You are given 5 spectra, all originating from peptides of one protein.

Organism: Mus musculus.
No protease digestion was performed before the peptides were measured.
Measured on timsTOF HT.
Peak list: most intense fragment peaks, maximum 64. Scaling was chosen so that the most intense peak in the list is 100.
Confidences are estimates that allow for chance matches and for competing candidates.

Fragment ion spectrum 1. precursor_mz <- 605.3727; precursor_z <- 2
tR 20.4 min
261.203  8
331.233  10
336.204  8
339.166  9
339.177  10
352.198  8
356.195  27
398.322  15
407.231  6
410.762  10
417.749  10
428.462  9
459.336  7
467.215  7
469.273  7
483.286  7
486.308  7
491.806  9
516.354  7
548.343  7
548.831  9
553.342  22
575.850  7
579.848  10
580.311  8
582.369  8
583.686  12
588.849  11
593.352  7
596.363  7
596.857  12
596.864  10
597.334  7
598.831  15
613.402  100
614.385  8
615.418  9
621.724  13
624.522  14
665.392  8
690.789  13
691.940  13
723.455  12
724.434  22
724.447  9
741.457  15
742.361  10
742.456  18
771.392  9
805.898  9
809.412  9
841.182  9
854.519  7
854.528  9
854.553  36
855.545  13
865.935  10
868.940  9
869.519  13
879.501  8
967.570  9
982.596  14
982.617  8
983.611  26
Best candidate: NLQLQPGKAKL
How sure: near certain
Peaks accounted for: 331.233: y3; 339.166: b3-NH3; 356.195: b3; 459.336: y4; 469.273: b4; 483.286: y9-NH3++; 491.806: y9++; 516.354: y5; 548.343: y10++; 580.311: b5-NH3; 596.363: parent-H2O++; 596.857: parent-NH3++; 596.864: parent-H2O++ isotope; 597.334: b5; 613.402: y6; 724.434: y7-NH3; 741.457: y7; 854.553: y8; 879.501: b8; 982.596: y9

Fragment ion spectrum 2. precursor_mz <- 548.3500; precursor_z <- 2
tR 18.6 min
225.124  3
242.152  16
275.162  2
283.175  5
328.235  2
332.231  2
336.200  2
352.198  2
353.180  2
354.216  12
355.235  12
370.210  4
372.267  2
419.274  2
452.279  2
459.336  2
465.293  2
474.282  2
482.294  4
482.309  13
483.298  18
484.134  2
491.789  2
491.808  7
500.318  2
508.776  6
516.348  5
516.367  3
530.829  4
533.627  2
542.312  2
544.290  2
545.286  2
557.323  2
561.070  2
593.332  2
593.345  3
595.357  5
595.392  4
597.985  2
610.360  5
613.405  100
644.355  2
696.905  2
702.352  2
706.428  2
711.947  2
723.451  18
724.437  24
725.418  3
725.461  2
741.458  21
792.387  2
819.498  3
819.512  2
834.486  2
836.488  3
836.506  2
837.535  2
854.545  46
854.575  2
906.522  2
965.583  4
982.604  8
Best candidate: LQLQPGKAKL
How sure: near certain
Peaks accounted for: 225.124: b2-NH3; 242.152: b2; 283.175: PGK internal; 328.235: KAK internal; 354.216: PGKA internal; 355.235: b3; 370.210: QLQ internal; 459.336: y4; 474.282: b9-NH3++; 482.309: PGKAK internal; 483.298: b4; 491.808: y9++; 516.348: y5; 613.405: y6; 724.437: y7-NH3; 741.458: y7; 836.506: b8; 837.535: y8-NH3; 854.545: y8; 965.583: y9-NH3; 982.604: y9

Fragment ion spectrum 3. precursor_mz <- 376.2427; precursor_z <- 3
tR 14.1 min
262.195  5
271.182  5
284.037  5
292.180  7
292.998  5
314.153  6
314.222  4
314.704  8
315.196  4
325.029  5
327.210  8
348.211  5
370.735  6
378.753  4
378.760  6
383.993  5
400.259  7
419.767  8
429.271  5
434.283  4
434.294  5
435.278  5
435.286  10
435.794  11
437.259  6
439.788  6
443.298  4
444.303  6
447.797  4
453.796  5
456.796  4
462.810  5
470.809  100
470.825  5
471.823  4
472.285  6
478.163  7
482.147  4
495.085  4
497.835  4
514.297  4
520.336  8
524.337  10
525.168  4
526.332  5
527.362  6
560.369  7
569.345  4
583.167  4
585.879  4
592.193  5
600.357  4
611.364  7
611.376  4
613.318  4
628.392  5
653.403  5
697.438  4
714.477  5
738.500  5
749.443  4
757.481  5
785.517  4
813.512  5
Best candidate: SVALKSPRLR
How sure: near certain
Peaks accounted for: 271.182: y4++; 314.704: y5++; 378.753: y6++; 400.259: ALKS internal; 435.286: y7++; 444.303: y3; 470.809: y8++; 520.336: y9++; 524.337: y4-NH3; 611.364: y5-NH3; 628.392: y5

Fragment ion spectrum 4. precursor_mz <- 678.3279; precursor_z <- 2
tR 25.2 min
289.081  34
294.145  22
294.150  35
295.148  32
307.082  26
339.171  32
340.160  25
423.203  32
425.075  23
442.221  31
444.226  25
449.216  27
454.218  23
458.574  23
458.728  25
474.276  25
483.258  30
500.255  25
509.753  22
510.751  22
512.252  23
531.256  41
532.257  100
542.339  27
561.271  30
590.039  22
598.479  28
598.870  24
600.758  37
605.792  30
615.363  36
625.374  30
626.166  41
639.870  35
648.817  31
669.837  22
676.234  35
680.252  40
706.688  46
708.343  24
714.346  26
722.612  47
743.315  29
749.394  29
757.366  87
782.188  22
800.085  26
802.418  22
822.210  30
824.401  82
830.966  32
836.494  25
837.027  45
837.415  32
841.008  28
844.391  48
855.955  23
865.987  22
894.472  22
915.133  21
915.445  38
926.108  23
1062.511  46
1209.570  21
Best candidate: TGKMNPQSAFFQ
How sure: near certain
Peaks accounted for: 294.145: y2; 423.203: y3-H2O; 449.216: b9-H2O++; 512.252: y4; 531.256: PQSAF internal; 532.257: b5; 757.366: b7; 824.401: y7; 844.391: b8; 915.445: b9; 1062.511: b10; 1209.570: b11

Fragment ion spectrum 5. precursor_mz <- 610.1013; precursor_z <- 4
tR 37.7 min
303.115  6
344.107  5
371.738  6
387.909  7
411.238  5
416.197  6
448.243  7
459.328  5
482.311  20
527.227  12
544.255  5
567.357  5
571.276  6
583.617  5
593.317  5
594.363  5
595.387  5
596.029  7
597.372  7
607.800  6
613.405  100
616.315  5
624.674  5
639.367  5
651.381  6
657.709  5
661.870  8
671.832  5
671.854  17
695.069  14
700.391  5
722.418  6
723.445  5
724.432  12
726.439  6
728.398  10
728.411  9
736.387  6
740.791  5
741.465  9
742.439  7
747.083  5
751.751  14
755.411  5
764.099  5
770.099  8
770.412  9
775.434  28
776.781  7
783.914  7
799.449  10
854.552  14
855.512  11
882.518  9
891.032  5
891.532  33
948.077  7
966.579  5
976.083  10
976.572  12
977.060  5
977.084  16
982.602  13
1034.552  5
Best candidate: IAGNMGLAMKLQNLQLQPGKAKL
How sure: near certain
Peaks accounted for: 303.115: GNM internal; 411.238: QPGK internal; 416.197: NMGL internal; 459.328: y4; 482.311: PGKAK internal; 527.227: b6-NH3; 544.255: b6; 594.363: y16+++; 613.405: y6; 671.854: b13++; 724.432: y7-NH3; 728.398: b14++; 741.465: y7; 751.751: y21+++; 775.434: y22+++; 783.914: b15-NH3++; 854.552: y8; 855.512: y15++; 882.518: y16-NH3++; 891.032: y16++; 976.083: y18++; 982.602: y9

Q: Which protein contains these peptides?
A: Sterol carrier protein 2 (Scp2, P32020).

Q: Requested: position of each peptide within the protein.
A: SVALKSPRLR (3-12), TGKMNPQSAFFQ (509-520), IAGNMGLAMKLQNLQLQPGKAKL (525-547), NLQLQPGKAKL (537-547), LQLQPGKAKL (538-547).

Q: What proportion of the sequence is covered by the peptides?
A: The peptides cover 45 of the 547 residues, i.e. 8%.